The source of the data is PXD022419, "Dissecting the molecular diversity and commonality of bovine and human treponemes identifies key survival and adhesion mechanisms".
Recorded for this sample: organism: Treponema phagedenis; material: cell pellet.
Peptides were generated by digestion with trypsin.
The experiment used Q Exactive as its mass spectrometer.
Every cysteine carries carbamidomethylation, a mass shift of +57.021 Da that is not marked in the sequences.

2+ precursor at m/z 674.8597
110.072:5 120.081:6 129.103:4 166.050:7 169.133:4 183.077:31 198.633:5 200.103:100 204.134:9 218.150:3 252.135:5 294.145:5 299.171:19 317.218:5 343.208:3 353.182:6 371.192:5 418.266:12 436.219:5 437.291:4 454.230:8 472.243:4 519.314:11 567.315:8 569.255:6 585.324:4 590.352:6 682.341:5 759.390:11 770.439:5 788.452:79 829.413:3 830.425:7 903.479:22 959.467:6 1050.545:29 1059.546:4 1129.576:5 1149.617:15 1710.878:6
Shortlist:
- AQVFDPTATTIGK (confidence 99%)
PTMs: none
Elemental formula: C60H97N15O20
Calculated monoisotopic mass: 1347.7034 Da
Matched intensity: 75%
Cleavages seen: 9 of 12
From protein: Transcription elongation factor GreA (greA, A0A0B7GV08)
Measured neutral mass: 1347.705 Da
Fragment annotation: 200.103 b2, 788.452 y8, 183.077 b2-NH3, 1050.545 y10, 903.479 y9, 299.171 b3, 1149.617 y11, 418.266 y4, 519.314 y5, 204.134 y2, 590.352 y6, 120.081 F immonium, 371.192 internal-PTAT, 317.218 y3, 770.439 y8-H2O, 129.103 y1-H2O, 472.243 internal-PTATT, 585.324 internal-PTATTI
Probable co-eluting peptide: NPVSVAVSHAVEAPVSEEAK (3+), giving 218.150 y2, 759.390 y7, 830.425 y8, 959.467 y9, 1129.576 y11